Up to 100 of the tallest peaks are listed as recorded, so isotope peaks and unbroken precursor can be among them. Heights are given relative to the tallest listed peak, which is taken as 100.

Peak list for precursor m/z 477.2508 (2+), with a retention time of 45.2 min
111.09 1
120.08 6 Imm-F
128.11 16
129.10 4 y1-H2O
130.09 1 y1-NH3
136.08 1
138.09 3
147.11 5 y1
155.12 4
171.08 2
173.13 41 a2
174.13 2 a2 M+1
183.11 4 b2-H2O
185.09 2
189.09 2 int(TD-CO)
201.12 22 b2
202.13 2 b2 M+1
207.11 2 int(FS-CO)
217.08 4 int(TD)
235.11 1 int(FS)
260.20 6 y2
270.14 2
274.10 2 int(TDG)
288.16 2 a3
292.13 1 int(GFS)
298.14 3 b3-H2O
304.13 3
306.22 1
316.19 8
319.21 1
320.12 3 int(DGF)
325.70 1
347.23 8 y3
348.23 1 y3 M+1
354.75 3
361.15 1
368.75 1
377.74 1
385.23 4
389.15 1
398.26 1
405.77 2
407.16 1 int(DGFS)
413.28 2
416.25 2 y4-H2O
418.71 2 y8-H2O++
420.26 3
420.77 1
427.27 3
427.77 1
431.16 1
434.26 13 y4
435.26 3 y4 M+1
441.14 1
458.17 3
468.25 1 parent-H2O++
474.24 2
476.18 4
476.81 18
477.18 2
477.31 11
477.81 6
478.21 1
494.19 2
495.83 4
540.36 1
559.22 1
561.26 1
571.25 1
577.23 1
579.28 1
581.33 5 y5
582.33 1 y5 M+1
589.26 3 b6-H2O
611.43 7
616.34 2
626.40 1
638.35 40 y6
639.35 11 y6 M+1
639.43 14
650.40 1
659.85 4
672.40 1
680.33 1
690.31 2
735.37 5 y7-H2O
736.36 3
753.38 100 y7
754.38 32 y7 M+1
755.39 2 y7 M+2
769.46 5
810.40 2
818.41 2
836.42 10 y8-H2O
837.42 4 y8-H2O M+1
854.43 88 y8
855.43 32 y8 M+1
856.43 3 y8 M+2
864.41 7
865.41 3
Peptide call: VTDGFSSLK (confidence 99%)
PTMs: none | Calculated mass: 952.4866 Da | Precursor error: +0.5 ppm | Share of listed intensity explained: 72% | Backbone bonds with an ion: 8 of 8 | Protein: Apolipoprotein C-III (APOC3, P02656) | Residues: 63-71 | Taxon: Homo sapiens | Order not fixed by the main ion series: none

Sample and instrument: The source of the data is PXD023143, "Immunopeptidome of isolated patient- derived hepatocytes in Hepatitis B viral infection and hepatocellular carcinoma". Taxonomy: Homo sapiens. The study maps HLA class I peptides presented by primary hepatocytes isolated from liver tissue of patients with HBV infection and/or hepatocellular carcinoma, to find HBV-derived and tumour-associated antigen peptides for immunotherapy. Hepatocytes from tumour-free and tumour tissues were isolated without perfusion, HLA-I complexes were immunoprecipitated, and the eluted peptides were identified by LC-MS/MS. Sample details: extract: HLA-I bound peptides (immunoprecipitation). Digestion: none; peptides measured without protease treatment. The mass spectrometer used was Orbitrap Fusion Lumos, with HCD as the fragmentation method.